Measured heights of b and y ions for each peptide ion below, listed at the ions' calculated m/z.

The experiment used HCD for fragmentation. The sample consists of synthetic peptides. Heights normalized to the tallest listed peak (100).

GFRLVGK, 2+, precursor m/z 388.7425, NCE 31
147.113|59.91% <y(1)>;204.134|99.17% <y(2)>;205.097|8.56% <b(2)>;237.645|0.98% <b(4)++>;303.203|10.13% <y(3)>;360.232|8.20% <y(6)++>;361.198|88.67% <b(3)>;416.287|8.41% <y(4)>;474.282|68.26% <b(4)>;572.388|21.50% <y(5)>
573.351|84.62% <b(5)>;630.372|100.00% <b(6)>

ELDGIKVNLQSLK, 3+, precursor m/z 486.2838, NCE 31
147.113|25.42% <y(1)>;243.134|5.91% <b(2)>;260.197|9.31% <y(2)>;294.689|1.19% <y(5)++>;347.229|17.79% <y(3)>;465.293|25.02% <y(8)++>;475.287|9.73% <y(4)>;491.782|1.38% <b(9)++>;521.835|6.66% <y(9)++>;550.345|23.47% <y(10)++>
555.811|1.41% <b(10)++>;588.372|9.18% <y(5)>;607.859|100.00% <y(11)++>;656.361|1.64% <b(6)>;664.401|5.12% <y(12)++>;702.414|18.58% <y(6)>;801.483|25.00% <y(7)>;929.578|7.79% <y(8)>

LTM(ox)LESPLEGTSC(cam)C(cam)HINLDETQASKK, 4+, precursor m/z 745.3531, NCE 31
147.113|21.04% <y(1)>;215.139|31.69% <b(2)>;275.208|11.81% <y(2)>;331.695|3.23% <y(6)++>;362.174|47.73% <b(3)>;362.240|20.06% <y(3)>;396.217|11.65% <y(7)++>;433.277|18.19% <y(4)>;475.258|18.59% <b(4)>;561.336|9.72% <y(5)>
567.293|6.84% <y(10)++>;597.610|7.73% <y(15)+++>;604.301|23.33% <b(5)>;631.293|6.93% <y(16)+++>;650.300|10.52% <y(17)+++>;662.383|16.59% <y(6)>;691.333|63.38% <b(6)>;763.360|43.02% <y(20)+++>;772.380|15.30% <y(13)++>;788.386|21.67% <b(7)>
791.426|22.57% <y(7)>;792.370|21.30% <y(21)+++>;852.396|25.24% <y(14)++>;895.912|50.34% <y(15)++>;901.470|19.35% <b(8)>;906.453|22.24% <y(8)>;946.435|30.00% <y(16)++>;974.946|100.00% <y(17)++>;1019.537|11.32% <y(9)>;1039.468|60.35% <y(18)++>
1096.010|16.94% <y(19)++>;1133.580|24.06% <y(10)>;1144.536|14.20% <y(20)++>;1188.052|8.89% <y(21)++>;1246.664|9.11% <y(11)>;1383.723|5.56% <y(12)>

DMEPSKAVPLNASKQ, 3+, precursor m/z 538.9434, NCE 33
147.076|100.00% <y(1)>;247.075|53.71% <b(2)>;274.145|1.74% <y(5)++>;275.171|25.27% <y(2)>;362.203|21.80% <y(3)>;376.117|18.62% <b(3)>;379.214|41.99% <y(7)++>;380.171|3.14% <b(7)++>;433.241|18.44% <y(4)>;478.231|2.47% <b(9)++>
528.314|5.36% <y(10)++>;547.283|49.37% <y(5)>;571.830|5.36% <y(11)++>;620.356|34.91% <y(12)++>;660.367|14.81% <y(6)>;684.878|4.02% <y(13)++>;688.297|3.85% <b(6)>;757.420|57.76% <y(7)>;759.334|24.17% <b(7)>;856.489|5.28% <y(8)>
858.403|18.38% <b(8)>;1142.653|2.04% <y(11)>

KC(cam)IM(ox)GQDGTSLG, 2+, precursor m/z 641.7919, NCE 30
189.123|100.00% <y(2)>;276.155|27.83% <y(3)>;289.133|9.43% <b(2)>;367.670|4.60% <b(6)++>;377.203|4.09% <y(4)>;402.217|25.37% <b(3)>;425.183|11.59% <b(7)++>;434.225|2.20% <y(5)>;453.694|18.18% <b(8)++>;504.218|23.89% <b(9)++>
547.734|16.46% <b(10)++>;549.251|46.63% <y(6)>;549.252|46.63% <b(4)>;604.276|5.19% <b(11)++>;677.310|0.98% <y(7)>;734.332|31.71% <y(8)>;734.332|31.71% <b(6)>;849.359|26.34% <b(7)>;881.367|2.67% <y(9)>;906.381|18.20% <b(8)>
994.451|1.65% <y(10)>;1007.428|35.52% <b(9)>;1094.460|71.92% <b(10)>

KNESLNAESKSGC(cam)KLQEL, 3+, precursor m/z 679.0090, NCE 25
132.102|9.86% <y(1)>;261.145|10.72% <y(2)>;343.677|2.53% <b(6)++>;372.188|12.99% <b(3)>;379.196|6.34% <b(7)++>;389.203|12.99% <y(3)>;443.717|4.65% <b(8)++>;459.220|3.62% <b(4)>;467.737|3.78% <y(8)++>;487.233|4.51% <b(9)++>
502.287|5.95% <y(4)>;531.784|7.93% <y(9)++>;551.280|7.28% <b(10)++>;572.304|13.28% <b(5)>;575.300|47.71% <y(10)++>;594.796|17.14% <b(11)++>;623.307|9.21% <b(12)++>;630.382|4.69% <y(5)>;639.822|3.35% <y(11)++>;675.340|5.79% <y(12)++>
686.347|12.46% <b(6)>;703.322|13.93% <b(13)++>;732.362|8.06% <y(13)++>;757.384|14.42% <b(7)>;767.370|19.28% <b(14)++>;788.904|7.53% <y(14)++>;790.413|5.01% <y(6)>;823.912|30.62% <b(15)++>;832.420|20.57% <y(15)++>;847.434|18.69% <y(7)>
886.427|26.69% <b(8)>;887.941|38.39% <b(16)++>;896.941|37.64% <y(16)++>;934.466|35.92% <y(8)>;952.463|6.72% <b(17)++>;953.962|100.00% <y(17)++>;973.458|16.97% <b(9)>;1062.561|4.82% <y(9)>;1101.553|4.80% <b(10)>;1149.593|7.08% <y(10)>

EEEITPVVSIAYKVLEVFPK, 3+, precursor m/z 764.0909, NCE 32
147.113|14.23% <y(1)>;244.166|100.00% <y(2)>;259.092|36.04% <b(2)>;388.135|33.42% <b(3)>;391.234|29.15% <y(3)>;480.300|3.31% <y(8)++>;490.302|13.48% <y(4)>;501.219|3.01% <b(4)>;561.832|2.88% <y(9)++>;597.350|10.57% <y(10)++>
602.267|1.63% <b(5)>;619.345|11.95% <y(5)>;653.892|3.29% <y(11)++>;697.408|14.95% <y(12)++>;732.429|20.04% <y(6)>;746.942|29.30% <y(13)++>;796.477|10.37% <y(14)++>;831.497|19.36% <y(7)>;845.003|88.13% <y(15)++>;895.527|43.36% <y(16)++>
950.519|8.41% <b(17)++>;952.069|8.11% <y(17)++>;959.592|17.03% <y(8)>;1016.590|6.57% <y(18)++>;1122.656|24.96% <y(9)>;1193.693|40.77% <y(10)>;1306.777|12.59% <y(11)>;1393.809|30.37% <y(12)>;1492.877|14.10% <y(13)>;1591.946|2.08% <y(14)>
1688.999|2.80% <y(15)>

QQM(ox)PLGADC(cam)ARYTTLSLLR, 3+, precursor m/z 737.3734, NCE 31
175.119|8.61% <y(1)>;257.124|8.29% <b(2)>;288.203|0.88% <y(2)>;404.160|4.62% <b(3)>;488.319|1.39% <y(4)>;561.835|1.12% <y(9)++>;597.354|1.66% <y(10)++>;677.369|17.38% <y(11)++>;702.451|1.22% <y(6)>;734.882|7.92% <y(12)++>
770.401|7.95% <y(13)++>;798.912|52.39% <y(14)++>;855.454|11.18% <y(15)++>;903.980|100.00% <y(16)++>;966.562|1.46% <y(8)>;977.498|15.10% <y(17)++>

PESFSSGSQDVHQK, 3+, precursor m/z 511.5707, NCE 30
147.113|24.02% <y(1)>;206.619|5.49% <y(3)++>;227.103|100.00% <b(2)>;256.153|13.26% <y(4)++>;275.171|41.72% <y(2)>;313.666|9.35% <y(5)++>;314.135|35.84% <b(3)>;377.696|12.95% <y(6)++>;412.230|70.61% <y(3)>;421.212|28.66% <y(7)++>
449.723|21.72% <y(8)++>;461.203|16.71% <b(4)>;493.239|24.12% <y(9)++>;536.755|39.87% <y(10)++>;548.235|15.17% <b(5)>;610.289|18.80% <y(11)++>;626.326|68.70% <y(5)>;629.770|7.46% <b(12)++>;635.267|4.45% <b(6)>;653.805|46.44% <y(12)++>
692.289|11.69% <b(7)>;693.800|3.71% <b(13)++>;718.326|22.81% <y(13)++>;754.384|24.87% <y(6)>;779.321|4.74% <b(8)>;841.416|14.37% <y(7)>;898.438|20.18% <y(8)>;907.379|0.89% <b(9)>;985.470|15.56% <y(9)>;1022.406|8.94% <b(10)>
1072.502|18.74% <y(10)>;1121.475|2.55% <b(11)>;1219.570|1.29% <y(11)>

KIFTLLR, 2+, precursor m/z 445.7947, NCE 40
175.119|31.96% <y(1)>;242.186|3.91% <b(2)>;288.203|4.74% <y(2)>;389.255|0.58% <b(3)>;401.287|6.18% <y(3)>;502.335|21.44% <y(4)>;603.386|0.62% <b(5)>;649.403|100.00% <y(5)>;762.487|40.62% <y(6)>

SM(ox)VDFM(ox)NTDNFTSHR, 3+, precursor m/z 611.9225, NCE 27
175.119|9.05% <y(1)>;235.075|67.38% <b(2)>;250.632|2.80% <y(4)++>;312.178|5.04% <y(2)>;324.167|2.47% <y(5)++>;334.143|12.79% <b(3)>;381.188|6.62% <y(6)++>;399.210|15.38% <y(3)>;438.702|3.23% <y(7)++>;449.170|4.79% <b(4)>
489.225|3.34% <y(8)++>;500.258|27.22% <y(4)>;546.247|4.92% <y(9)++>;596.238|4.68% <b(5)>;619.765|14.26% <y(10)++>;647.326|14.65% <y(5)>;693.299|27.54% <y(11)++>;743.274|4.02% <b(6)>;750.812|56.20% <y(12)++>;761.369|20.83% <y(6)>
800.346|100.00% <y(13)++>;857.317|1.48% <b(7)>;873.864|1.34% <y(14)++>;876.396|20.87% <y(7)>;977.444|7.44% <y(8)>;1073.391|1.03% <b(9)>;1091.486|9.95% <y(9)>;1187.434|1.06% <b(10)>;1238.522|1.09% <y(10)>;1334.503|0.75% <b(11)>

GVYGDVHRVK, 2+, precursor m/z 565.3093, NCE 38
147.113|16.48% <y(1)>;157.097|18.02% <b(2)>;246.181|5.08% <y(2)>;319.708|16.43% <y(5)++>;320.160|3.01% <b(3)>;364.672|5.54% <b(7)++>;377.222|8.07% <y(6)++>;402.282|26.64% <y(3)>;405.733|28.30% <y(7)++>;487.264|37.04% <y(8)++>
536.799|4.24% <y(9)++>;539.341|50.93% <y(4)>;638.410|69.09% <y(5)>;728.336|15.75% <b(7)>;753.437|26.54% <y(6)>;810.458|100.00% <y(7)>;884.437|4.82% <b(8)>;973.521|89.65% <y(8)>

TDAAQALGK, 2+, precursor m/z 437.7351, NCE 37
147.113|88.48% <y(1)>;204.134|80.03% <y(2)>;217.082|100.00% <b(2)>;288.119|18.01% <b(3)>;317.218|54.93% <y(3)>;388.255|42.75% <y(4)>;516.314|21.62% <y(5)>;587.351|39.23% <y(6)>;658.388|34.08% <y(7)>;773.415|28.03% <y(8)>